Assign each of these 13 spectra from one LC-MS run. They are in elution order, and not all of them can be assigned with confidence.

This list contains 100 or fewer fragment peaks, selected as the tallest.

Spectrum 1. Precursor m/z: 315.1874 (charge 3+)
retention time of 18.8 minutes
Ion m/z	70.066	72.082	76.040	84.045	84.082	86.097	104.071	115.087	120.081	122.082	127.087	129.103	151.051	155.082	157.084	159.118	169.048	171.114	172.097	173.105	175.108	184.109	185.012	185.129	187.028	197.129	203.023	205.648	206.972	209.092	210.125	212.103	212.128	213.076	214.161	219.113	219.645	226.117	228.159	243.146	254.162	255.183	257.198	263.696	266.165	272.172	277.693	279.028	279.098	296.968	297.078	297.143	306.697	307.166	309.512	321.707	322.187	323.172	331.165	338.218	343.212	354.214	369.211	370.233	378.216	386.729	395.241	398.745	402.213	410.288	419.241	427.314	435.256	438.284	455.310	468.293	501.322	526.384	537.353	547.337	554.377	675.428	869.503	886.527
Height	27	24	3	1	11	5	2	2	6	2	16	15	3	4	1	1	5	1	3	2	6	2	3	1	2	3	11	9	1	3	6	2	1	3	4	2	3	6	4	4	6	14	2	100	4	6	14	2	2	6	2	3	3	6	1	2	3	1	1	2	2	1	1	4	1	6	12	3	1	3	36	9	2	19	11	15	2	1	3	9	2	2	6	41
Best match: GPNKKPRF
Posterior probability: 0.95
Lower-ranked matches: -
PTMs: none; Calculated mass: 942.5399 Da; Share of listed intensity explained: 35%
Peak labels: 70.066 imm(P), 84.082 imm(K-NH3), 120.081 imm(F), 127.087 a2, 155.082 b2, 210.125 y3++, 309.512 precursor-NH3+++, 322.187 y2, 338.218 y5++, 386.729 y6-NH3++, 395.241 y6++, 402.213 y3-NH3, 419.241 y3, 435.256 y7-NH3++, 468.293 internal-PNKK, 547.337 y4, 675.428 y5, 869.503 y7-NH3, 886.527 y7

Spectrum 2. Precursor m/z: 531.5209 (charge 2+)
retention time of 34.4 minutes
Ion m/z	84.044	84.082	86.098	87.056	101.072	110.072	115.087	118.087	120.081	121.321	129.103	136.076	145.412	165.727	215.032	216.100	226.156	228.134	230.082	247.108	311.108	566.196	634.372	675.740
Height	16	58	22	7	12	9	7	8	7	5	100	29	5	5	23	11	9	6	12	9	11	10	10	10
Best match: no peptide assigned

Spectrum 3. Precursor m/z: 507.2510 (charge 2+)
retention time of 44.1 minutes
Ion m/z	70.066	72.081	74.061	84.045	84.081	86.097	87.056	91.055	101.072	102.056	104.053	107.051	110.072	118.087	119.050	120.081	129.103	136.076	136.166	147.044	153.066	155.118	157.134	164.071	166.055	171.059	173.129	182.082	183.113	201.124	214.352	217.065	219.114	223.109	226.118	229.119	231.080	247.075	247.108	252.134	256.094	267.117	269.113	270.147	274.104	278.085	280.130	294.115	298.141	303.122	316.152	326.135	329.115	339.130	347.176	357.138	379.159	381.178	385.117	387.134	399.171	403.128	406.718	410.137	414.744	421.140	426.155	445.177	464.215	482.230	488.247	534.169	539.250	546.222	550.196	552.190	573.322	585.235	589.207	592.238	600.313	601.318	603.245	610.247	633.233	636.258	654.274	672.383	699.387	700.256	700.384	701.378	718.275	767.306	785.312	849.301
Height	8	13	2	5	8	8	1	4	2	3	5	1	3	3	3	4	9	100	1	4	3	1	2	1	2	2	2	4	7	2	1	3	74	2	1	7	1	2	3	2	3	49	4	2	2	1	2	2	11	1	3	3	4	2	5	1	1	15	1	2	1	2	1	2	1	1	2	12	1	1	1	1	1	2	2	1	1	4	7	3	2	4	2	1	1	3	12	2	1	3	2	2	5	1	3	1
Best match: no reliable match

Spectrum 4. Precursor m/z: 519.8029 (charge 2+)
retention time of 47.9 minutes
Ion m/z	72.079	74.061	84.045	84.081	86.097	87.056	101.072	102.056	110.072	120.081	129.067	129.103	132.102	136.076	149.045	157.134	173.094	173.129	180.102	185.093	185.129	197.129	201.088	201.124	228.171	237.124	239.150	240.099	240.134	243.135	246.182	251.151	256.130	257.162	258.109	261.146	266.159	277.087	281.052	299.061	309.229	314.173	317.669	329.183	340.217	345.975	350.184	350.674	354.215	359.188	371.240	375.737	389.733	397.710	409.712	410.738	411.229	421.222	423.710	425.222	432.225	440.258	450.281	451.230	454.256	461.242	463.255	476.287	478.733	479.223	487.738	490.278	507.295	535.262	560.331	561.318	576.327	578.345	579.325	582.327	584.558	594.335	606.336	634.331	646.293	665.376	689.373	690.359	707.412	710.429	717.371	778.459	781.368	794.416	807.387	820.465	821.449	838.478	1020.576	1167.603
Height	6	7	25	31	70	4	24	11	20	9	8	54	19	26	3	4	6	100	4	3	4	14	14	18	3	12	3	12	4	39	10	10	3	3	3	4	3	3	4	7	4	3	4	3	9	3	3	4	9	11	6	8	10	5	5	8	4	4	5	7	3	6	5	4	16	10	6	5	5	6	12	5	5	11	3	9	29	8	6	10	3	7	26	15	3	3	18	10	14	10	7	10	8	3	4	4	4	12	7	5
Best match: SLQKHLAEL
Posterior probability: 0.99
Lower-ranked matches: -
PTMs: none; Calculated mass: 1037.5869 Da; Share of listed intensity explained: 53%
Peak labels: 84.045 imm(E-H2O), 84.081 imm(K-NH3), 86.097 imm(L/I), 101.072 imm(Q), 102.056 imm(E), 110.072 imm(H), 132.102 y1, 157.134 internal-LA-CO, 173.094 internal-AE-CO, 173.129 a2, 185.129 internal-LA, 201.088 internal-AE, 201.124 b2, 243.135 y2-H2O, 251.151 internal-HL, 257.162 internal-QK, 261.146 y2, 314.173 y3-H2O, 329.183 b3, 354.215 b6++, 389.733 b7++, 410.738 y7-H2O++, 411.229 y7-NH3++, 440.258 b4-NH3, 450.281 internal-KHLA, 451.230 internal-HLAE, 454.256 b8++, 476.287 y8++, 576.327 b5-H2O, 582.327 y5, 594.335 b5, 710.429 y6, 778.459 b7, 820.465 y7-H2O, 821.449 y7-NH3, 838.478 y7

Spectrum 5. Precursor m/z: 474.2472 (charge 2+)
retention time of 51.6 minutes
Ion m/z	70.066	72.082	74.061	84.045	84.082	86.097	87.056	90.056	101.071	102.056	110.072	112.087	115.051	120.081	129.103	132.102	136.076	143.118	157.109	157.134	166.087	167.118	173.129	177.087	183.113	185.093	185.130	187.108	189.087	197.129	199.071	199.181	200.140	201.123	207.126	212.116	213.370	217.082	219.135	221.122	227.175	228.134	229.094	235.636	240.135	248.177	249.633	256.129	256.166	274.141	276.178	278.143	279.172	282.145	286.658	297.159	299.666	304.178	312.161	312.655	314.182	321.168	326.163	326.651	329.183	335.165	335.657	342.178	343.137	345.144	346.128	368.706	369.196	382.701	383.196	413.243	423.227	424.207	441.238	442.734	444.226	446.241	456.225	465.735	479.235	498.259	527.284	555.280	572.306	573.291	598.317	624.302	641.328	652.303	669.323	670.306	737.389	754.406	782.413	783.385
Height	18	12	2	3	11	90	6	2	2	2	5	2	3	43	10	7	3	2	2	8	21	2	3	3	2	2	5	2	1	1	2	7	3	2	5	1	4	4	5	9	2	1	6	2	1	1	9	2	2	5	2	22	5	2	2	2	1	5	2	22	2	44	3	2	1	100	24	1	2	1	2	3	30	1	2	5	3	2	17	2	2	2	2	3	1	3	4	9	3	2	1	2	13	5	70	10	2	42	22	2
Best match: RFHGGNLF
Posterior probability: 0.98
Lower-ranked matches: -
PTMs: none; Calculated mass: 946.4773 Da; Share of listed intensity explained: 57%
Peak labels: 86.097 imm(L/I), 87.056 imm(N), 110.072 imm(H), 112.087 imm(R-NH3), 115.051 internal-GG, 120.081 imm(F), 166.087 y1, 200.140 internal-NL-CO, 228.134 internal-NL, 229.094 internal-GGN, 249.633 b4++, 278.143 b5++, 279.172 y2, 304.178 b2, 326.163 b6-H2O++, 326.651 b6-NH3++, 335.165 b6++, 342.178 internal-GGNL, 382.701 b7-H2O++, 383.196 b7-NH3++, 413.243 a3, 423.227 b3-H2O, 424.207 b3-NH3, 441.238 b3, 465.735 precursor-NH3++, 498.259 b4, 527.284 a5, 555.280 b5, 641.328 a6, 652.303 b6-NH3, 669.323 b6, 782.413 b7

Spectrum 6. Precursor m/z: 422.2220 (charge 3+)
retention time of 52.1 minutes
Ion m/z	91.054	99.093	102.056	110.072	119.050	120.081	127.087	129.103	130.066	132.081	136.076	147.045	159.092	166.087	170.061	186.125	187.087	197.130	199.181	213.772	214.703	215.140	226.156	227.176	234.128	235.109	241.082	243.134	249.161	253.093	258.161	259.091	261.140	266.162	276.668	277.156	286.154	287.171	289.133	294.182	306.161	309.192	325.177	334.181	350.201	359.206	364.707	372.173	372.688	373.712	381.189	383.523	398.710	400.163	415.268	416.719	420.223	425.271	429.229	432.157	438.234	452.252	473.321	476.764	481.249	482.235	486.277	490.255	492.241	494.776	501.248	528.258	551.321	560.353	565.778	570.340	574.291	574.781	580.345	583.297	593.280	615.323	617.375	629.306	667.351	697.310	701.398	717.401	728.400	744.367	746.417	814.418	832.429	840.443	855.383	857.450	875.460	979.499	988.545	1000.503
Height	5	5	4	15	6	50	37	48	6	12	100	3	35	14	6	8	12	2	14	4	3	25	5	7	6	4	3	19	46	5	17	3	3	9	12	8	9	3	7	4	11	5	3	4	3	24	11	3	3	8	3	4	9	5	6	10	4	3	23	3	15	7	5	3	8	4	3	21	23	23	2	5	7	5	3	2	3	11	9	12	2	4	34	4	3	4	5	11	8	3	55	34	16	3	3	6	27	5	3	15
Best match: VWFDHKTGKF
Posterior probability: 0.99
Lower-ranked matches: -
PTMs: none; Calculated mass: 1263.6400 Da; Share of listed intensity explained: 31%
Peak labels: 110.072 imm(H), 120.081 imm(F), 159.092 imm(W), 166.087 y1, 258.161 a2, 277.156 y2-NH3, 286.154 b2, 287.171 internal-KTG, 294.182 y2, 334.181 y3-NH3, 350.201 y6-H2O++, 359.206 y6++, 381.189 internal-DHK, 400.163 internal-FDH, 415.268 internal-KTGK, 416.719 y7++, 452.252 y4, 481.249 y8-H2O++, 482.235 internal-DHKT, 490.255 y8++, 528.258 internal-FDHK, 574.291 y9-H2O++, 574.781 y9-NH3++, 580.345 y5, 583.297 y9++, 717.401 y6, 814.418 y7-H2O, 832.429 y7, 979.499 y8

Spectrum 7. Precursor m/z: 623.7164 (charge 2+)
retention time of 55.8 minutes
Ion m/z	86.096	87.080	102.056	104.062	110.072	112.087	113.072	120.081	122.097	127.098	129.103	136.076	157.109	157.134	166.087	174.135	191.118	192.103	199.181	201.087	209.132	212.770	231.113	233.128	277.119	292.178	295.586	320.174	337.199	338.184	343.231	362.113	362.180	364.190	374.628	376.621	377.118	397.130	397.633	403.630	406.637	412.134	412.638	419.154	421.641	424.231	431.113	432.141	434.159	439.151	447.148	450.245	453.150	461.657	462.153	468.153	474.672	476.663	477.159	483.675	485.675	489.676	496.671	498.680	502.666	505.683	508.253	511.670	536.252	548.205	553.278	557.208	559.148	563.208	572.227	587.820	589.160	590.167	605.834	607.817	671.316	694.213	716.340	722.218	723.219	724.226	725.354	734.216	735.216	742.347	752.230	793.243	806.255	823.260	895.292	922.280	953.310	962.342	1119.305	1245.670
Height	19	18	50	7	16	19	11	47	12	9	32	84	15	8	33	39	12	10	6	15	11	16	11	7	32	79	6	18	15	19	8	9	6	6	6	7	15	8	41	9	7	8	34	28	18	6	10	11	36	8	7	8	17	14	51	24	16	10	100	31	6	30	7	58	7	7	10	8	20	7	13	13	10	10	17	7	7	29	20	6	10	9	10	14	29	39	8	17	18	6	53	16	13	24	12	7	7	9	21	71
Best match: none found

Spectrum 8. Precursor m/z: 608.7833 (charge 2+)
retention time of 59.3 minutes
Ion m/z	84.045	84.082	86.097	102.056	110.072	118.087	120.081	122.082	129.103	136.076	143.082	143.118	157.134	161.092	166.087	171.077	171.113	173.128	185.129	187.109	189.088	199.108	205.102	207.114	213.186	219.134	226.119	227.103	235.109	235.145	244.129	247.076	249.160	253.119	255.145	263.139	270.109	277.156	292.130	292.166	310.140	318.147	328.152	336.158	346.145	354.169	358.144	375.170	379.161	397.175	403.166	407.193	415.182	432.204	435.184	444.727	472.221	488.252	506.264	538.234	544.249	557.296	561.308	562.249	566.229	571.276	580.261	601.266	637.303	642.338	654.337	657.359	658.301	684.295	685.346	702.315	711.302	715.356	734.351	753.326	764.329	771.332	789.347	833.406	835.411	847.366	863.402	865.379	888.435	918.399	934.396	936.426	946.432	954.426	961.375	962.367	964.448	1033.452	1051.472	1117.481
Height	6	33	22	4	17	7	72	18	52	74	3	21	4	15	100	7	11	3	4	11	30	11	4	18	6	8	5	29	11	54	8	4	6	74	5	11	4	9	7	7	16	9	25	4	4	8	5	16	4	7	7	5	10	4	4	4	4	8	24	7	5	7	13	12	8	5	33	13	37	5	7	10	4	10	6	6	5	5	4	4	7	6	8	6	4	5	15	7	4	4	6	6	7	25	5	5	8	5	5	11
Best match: VYKDMPETSF
Posterior probability: 0.99
Lower-ranked matches: -
PTMs: none; Calculated mass: 1215.5482 Da; Share of listed intensity explained: 65%
Peak labels: 84.045 imm(E-H2O), 84.082 imm(K-NH3), 102.056 imm(E), 120.081 imm(F), 136.076 imm(Y), 161.092 internal-TS-CO, 166.087 y1, 171.077 internal-TS-H2O, 189.088 internal-TS, 199.108 internal-PE-CO, 227.103 internal-PE, 235.109 y2-H2O, 235.145 a2, 244.129 internal-KD, 247.076 internal-DM, 253.119 y2, 263.139 b2, 292.166 internal-YK, 310.140 internal-PET-H2O, 328.152 internal-PET, 336.158 y3-H2O, 354.169 y3, 358.144 internal-MPE, 375.170 internal-KDM, 407.193 internal-YKD, 415.182 internal-PETS, 432.204 b7++, 472.221 internal-KDMP, 488.252 b4-H2O, 506.264 b4, 538.234 internal-YKDM, 562.249 y5-H2O, 580.261 y5, 637.303 b5, 711.302 y6, 734.351 b6, 863.402 b7, 936.426 y8-H2O, 946.432 b8-H2O, 954.426 y8, 964.448 b8, 1051.472 b9, 1117.481 y9

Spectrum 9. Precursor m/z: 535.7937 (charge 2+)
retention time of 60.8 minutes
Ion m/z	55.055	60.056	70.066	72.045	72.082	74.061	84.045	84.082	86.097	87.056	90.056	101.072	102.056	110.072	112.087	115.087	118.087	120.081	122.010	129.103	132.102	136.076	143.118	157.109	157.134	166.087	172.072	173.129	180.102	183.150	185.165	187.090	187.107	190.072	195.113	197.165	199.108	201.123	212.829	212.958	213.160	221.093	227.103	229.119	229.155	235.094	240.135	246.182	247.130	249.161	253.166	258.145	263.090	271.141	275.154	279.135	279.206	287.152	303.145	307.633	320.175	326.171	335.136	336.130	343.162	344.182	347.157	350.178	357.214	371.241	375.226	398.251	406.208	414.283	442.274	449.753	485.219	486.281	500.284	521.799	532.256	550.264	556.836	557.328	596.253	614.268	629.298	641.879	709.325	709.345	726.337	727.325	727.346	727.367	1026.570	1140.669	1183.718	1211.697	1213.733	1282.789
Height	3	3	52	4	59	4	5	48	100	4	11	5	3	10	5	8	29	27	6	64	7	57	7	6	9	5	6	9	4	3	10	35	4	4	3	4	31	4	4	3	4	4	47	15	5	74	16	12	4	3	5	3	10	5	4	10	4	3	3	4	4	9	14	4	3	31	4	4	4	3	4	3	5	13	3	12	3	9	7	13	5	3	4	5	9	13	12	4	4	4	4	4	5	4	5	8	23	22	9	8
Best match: not identified

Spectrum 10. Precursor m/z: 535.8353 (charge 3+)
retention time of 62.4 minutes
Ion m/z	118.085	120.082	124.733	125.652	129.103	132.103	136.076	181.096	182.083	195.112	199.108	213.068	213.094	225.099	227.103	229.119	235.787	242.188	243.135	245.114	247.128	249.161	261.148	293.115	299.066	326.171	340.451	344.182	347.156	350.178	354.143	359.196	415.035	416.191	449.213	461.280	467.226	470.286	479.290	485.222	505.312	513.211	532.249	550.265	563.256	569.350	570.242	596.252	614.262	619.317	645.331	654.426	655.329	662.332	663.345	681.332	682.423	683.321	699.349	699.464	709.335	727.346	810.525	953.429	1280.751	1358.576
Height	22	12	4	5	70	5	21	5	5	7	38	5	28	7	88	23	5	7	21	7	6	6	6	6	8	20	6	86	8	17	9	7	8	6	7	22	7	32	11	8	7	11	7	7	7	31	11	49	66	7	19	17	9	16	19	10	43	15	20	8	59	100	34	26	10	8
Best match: no peptide assigned

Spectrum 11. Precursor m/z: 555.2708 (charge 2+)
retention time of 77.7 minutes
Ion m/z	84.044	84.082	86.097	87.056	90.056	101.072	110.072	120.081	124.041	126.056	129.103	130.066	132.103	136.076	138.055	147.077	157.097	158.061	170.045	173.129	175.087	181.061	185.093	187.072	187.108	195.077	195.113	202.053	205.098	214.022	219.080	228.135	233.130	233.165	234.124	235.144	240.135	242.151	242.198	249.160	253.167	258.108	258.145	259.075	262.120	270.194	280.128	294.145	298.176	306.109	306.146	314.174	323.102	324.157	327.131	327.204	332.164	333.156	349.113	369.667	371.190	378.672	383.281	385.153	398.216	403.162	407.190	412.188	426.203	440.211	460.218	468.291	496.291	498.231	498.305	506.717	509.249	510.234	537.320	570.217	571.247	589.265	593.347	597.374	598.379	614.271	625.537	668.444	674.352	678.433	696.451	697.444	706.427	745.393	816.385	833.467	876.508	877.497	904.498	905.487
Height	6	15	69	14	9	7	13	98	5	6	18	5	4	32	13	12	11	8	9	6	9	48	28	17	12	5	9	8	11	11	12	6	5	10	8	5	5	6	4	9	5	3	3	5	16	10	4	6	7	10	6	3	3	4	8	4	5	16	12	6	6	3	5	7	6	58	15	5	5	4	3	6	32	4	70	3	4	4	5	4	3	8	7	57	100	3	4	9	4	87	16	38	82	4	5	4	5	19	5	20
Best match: AM(+15.99)LQELNFGA
Posterior probability: 0.90
Lower-ranked matches: -
PTMs: oxidation on M2; Calculated mass: 1108.5223 Da; Share of listed intensity explained: 18%
Peak labels: 84.044 imm(E-H2O), 86.097 imm(L/I), 87.056 imm(N), 90.056 y1, 101.072 imm(Q), 120.081 imm(F), 147.077 y2, 219.080 b2, 294.145 y3, 332.164 b3, 460.218 b4, 571.247 b5-H2O, 589.265 b5, 816.385 b7

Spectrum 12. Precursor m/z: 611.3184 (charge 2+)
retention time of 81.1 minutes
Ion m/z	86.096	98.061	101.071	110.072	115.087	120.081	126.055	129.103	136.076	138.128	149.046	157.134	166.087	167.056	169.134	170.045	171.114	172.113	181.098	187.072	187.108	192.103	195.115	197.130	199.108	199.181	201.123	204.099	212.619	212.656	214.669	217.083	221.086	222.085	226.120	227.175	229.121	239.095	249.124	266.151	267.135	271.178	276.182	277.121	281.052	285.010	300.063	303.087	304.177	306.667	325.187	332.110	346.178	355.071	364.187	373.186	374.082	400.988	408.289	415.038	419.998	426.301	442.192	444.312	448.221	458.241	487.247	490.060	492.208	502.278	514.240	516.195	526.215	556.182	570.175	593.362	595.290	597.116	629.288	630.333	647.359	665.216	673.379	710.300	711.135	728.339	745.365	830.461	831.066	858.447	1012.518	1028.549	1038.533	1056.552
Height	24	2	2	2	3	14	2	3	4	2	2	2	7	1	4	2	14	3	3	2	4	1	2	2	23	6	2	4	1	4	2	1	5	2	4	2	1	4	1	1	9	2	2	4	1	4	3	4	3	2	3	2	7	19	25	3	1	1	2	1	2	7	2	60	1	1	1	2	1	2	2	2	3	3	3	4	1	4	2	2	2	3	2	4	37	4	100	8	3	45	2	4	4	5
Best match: RFPTQDLPTF
Posterior probability: 0.98
Lower-ranked matches: -
PTMs: none; Calculated mass: 1220.6190 Da; Share of listed intensity explained: 52%
Peak labels: 86.096 imm(L/I), 101.071 imm(Q), 120.081 imm(F), 166.087 y1, 171.114 internal-PT-CO, 181.098 internal-PT-H2O, 199.108 internal-PT, 201.123 internal-DL-CO, 229.121 internal-DL, 249.124 y2-H2O, 267.135 y2, 276.182 a2, 304.177 b2, 306.667 b5-H2O++, 346.178 y3-H2O, 364.187 y3, 373.186 b6++, 442.192 internal-PTQD, 502.278 b4, 630.333 b5, 728.339 b6-NH3, 745.365 b6, 858.447 b7, 1028.549 a9, 1038.533 b9-H2O, 1056.552 b9

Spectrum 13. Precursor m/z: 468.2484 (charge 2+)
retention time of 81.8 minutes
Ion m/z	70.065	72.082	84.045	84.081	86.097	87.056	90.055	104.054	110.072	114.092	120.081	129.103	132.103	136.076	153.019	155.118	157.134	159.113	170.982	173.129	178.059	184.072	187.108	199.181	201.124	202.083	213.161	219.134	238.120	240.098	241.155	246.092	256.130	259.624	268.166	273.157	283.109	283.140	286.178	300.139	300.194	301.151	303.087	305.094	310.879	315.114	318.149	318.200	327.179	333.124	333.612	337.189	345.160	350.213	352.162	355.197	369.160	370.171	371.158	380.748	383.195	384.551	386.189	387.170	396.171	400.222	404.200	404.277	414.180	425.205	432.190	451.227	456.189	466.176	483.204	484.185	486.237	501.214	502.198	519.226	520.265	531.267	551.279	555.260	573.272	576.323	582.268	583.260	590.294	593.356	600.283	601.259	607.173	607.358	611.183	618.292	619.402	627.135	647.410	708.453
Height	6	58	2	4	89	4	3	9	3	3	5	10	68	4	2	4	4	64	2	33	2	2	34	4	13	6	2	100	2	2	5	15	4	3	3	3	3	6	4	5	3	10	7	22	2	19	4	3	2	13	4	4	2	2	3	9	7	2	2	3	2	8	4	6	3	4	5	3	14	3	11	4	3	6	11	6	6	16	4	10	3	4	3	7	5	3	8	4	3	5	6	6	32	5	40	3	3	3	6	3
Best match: SVMNSVVSL
Posterior probability: 0.98
Lower-ranked matches: -
PTMs: none; Calculated mass: 934.4794 Da; Share of listed intensity explained: 62%
Peak labels: 72.082 imm(V), 86.097 imm(L/I), 87.056 imm(N), 104.054 imm(M), 114.092 y1-H2O, 132.103 y1, 159.113 a2, 184.072 internal-NS-H2O, 187.108 b2, 201.124 y2-H2O, 202.083 internal-NS, 219.134 y2, 246.092 internal-MN, 268.166 internal-SVV-H2O, 283.140 internal-NSV-H2O, 286.178 internal-SVV, 300.139 b3-H2O, 300.194 y3-H2O, 301.151 internal-NSV, 315.114 internal-MNS-H2O, 318.149 b3, 318.200 y3, 333.124 internal-MNS, 345.160 internal-VMN, 400.222 internal-NSVV, 404.200 a4, 414.180 b4-H2O, 432.190 b4, 501.214 b5-H2O, 502.198 b5-NH3, 519.226 b5, 590.294 a6, 600.283 b6-H2O, 601.259 b6-NH3, 618.292 b6

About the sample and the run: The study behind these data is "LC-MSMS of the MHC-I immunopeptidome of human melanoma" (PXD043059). The sample was obtained from Homo sapiens. Conditions of this sample: extract: MHC class I immunoprecipitated peptides. No protease was added before measurement. Acquisition was done on orbitrap.